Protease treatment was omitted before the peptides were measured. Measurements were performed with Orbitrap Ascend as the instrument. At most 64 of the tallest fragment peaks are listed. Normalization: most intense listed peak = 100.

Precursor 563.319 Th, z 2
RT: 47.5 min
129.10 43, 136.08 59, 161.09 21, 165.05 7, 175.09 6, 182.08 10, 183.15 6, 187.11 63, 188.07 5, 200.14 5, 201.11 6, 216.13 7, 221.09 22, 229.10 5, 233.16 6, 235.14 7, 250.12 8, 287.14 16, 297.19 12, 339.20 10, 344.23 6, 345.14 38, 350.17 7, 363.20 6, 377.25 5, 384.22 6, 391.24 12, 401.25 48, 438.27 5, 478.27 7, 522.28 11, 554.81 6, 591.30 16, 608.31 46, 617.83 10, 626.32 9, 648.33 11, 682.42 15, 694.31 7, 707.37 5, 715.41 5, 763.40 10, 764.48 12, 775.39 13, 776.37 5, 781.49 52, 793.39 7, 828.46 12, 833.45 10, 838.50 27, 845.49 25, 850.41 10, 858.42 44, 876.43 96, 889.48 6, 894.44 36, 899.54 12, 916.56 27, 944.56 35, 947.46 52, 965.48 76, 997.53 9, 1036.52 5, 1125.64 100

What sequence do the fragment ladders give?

With m/z 563.319 and charge 2+, the precursor has a neutral mass of 1124.623 Da.

The y-ion series, read from the C-terminus, with a start of 19.018 (water plus a proton):
y1 182.08: +163.06 = Y
y2 345.14: +163.06 = Y
y? 997.53: +652.39 = a stretch that the mass alone does not identify
Gap from the last y ion to MH+: 128.10 = K

b ladder, read from the N-terminal end, beginning with a proton (1.007):
b2 216.13: +215.12 = perhaps K + S (order unknown)
b3 344.23: +128.10 = K
b? 682.42: +338.19 = a stretch that the mass alone does not identify
b? 781.49: +99.07 = V
b? 944.56: +163.07 = Y
Gap from the last b ion to MH+ - H2O: 163.06 = Y

Given the precursor mass, the b ion at 216.13 and the y ion at 997.53 break bonds that are 87.02 apart: S

What the steps support is KSK[gap 338.19]VYY; they leave the rest open.

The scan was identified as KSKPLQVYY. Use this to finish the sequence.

Gap 338.19 -> PLQ (338.195)
Calculated mass 1124.623 Da; observed 1124.623 Da.

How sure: very high
What each peak is: 136.08 (imm Y), 182.08 (y(1)), 216.13 (b(2)), 344.23 (b(3)), 345.14 (y(2)), 554.81 (p-NH3^2), 682.42 (b(6)), 781.49 (b(7)), 916.56 (a(8)), 944.56 (b(8)), 997.53 (y(8))